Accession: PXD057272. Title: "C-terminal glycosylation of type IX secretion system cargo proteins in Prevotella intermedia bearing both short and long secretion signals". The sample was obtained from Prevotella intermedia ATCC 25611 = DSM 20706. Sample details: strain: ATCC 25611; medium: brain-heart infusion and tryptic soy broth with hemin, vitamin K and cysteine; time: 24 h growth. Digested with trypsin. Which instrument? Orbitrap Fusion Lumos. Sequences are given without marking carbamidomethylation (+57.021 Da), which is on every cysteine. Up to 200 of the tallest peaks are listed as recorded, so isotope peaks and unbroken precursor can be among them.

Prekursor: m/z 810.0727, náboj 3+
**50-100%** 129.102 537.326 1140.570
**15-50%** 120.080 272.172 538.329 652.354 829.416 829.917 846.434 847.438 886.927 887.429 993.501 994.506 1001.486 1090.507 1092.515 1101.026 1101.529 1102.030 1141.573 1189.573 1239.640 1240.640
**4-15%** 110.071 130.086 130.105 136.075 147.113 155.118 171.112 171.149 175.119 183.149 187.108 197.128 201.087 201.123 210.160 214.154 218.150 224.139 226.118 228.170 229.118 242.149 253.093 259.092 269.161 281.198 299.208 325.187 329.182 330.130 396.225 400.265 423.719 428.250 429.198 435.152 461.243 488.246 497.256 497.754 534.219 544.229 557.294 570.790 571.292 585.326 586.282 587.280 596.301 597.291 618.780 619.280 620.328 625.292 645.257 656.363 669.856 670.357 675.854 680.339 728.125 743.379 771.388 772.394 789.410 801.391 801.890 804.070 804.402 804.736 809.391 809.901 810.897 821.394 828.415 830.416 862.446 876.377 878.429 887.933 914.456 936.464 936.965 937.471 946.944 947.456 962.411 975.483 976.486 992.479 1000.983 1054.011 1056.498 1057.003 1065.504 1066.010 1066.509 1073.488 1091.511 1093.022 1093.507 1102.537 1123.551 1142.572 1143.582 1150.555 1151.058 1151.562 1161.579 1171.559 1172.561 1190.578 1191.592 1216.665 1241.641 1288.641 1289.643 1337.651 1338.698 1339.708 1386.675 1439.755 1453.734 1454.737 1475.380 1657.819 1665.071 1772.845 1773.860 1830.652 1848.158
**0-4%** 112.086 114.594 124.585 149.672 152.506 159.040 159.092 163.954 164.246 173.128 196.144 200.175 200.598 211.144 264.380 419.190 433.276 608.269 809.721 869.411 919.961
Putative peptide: KVAEEVDGFDVVFFGHDHKPR
How sure: firm, 99%
PTMs: none; Formula: C111H162N30O32; Calculated mass: 2427.1971 Da; Mass error: -0.4 ppm; Intensity explained: 72%; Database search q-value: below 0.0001; Measured neutral mass: 2427.196 Da; Order taken from the database: none
Fragment matches:
175.119 → y1
272.172 → y2
400.265 → y3
537.326 → y4
652.354 → y5
789.410 → y6
846.434 → y7
423.719 → y7(2+)
993.501 → y8
497.256 → y8(2+)
1140.570 → y9
570.790 → y9(2+)
1239.640 → y10
620.328 → y10(2+)
1338.698 → y11
669.856 → y11(2+)
1453.734 → y12
1657.819 → y14
829.416 → y14(2+)
1772.845 → y15
886.927 → y15(2+)
936.464 → y16(2+)
1000.983 → y17(2+)
1065.504 → y18(2+)
1101.026 → y19(2+)
1150.555 → y20(2+)
228.170 → b2
299.208 → b3
428.250 → b4
557.294 → b5
656.363 → b6
771.388 → b7
828.415 → b8
975.483 → b9
488.246 → b9(2+)
1090.507 → b10
1189.573 → b11
1288.641 → b12
1123.551 → y9-17
992.479 → y17-17(2+)
1056.498 → y18-18(2+)
1092.515 → y19-17(2+)
210.160 → b2-18
211.144 → b2-17
281.198 → b3-18
1073.488 → b10-17
1171.559 → b11-18
586.282 → b11-18(2+)
200.175 → a2
1161.579 → a11
804.070 → precursor-18(3+)
804.402 → precursor-17(3+)
171.112 → internal VA
201.087 → internal AE
201.123 → internal EV-28
229.118 → internal EV
253.093 → internal HD
259.092 → internal EE
330.130 → internal AEE
419.190 → internal VDGF
429.198 → internal VAEE
435.152 → internal DGFD
461.243 → internal FDVV
110.071 → imm. H
112.086 → imm. R-17
120.080 → imm. F
538.329 → y4 13C
571.292 → y9(2+) 13C
670.357 → y11(2+) 13C
772.394 → b7 13C
804.736 → precursor-17(3+) 13C
829.917 → y14(2+) 13C
830.416 → y14(2+) 13C2
847.438 → y7 13C
887.429 → y15(2+) 13C
887.933 → y15(2+) 13C2
936.965 → y16(2+) 13C
937.471 → y16(2+) 13C2
976.486 → b9 13C
994.506 → y8 13C
1001.486 → y17(2+) 13C
1057.003 → y18-18(2+) 13C
1066.010 → y18(2+) 13C
1066.509 → y18(2+) 13C2
1091.511 → b10 13C
1093.022 → y19-17(2+) 13C
1101.529 → y19(2+) 13C
1102.030 → y19(2+) 13C2
1102.537 → y19(2+) 13C3
1141.573 → y9 13C
1142.572 → y9 13C2
1143.582 → y9 13C3
1151.058 → y20(2+) 13C
1151.562 → y20(2+) 13C2
1172.561 → b11-18 13C
1190.578 → b11 13C
1240.640 → y10 13C
1241.641 → y10 13C2
1289.643 → b12 13C
1339.708 → y11 13C
1454.737 → y12 13C
1773.860 → y15 13C